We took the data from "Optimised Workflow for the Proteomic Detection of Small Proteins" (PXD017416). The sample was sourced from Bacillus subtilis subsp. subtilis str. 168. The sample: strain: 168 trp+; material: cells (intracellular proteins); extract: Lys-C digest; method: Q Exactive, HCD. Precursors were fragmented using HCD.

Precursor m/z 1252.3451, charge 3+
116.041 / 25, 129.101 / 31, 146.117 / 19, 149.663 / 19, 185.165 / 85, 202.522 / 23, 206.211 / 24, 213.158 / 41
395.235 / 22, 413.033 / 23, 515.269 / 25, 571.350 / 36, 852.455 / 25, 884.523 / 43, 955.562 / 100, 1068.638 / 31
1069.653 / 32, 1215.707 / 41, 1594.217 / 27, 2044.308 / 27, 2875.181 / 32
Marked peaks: 955.562 (y9), 185.165 (a2), 884.523 (y8), 213.158 (b2), 1215.707 (y11), 571.350 (y5), 1068.638 (y10)
Possible peptides:
* IVINMGVGDAVQNAKAIDSAVEELTFIAGQKPVVTR at M+1, possible, 55%
Measured neutral mass: 3754.013 Da (M+1 peak)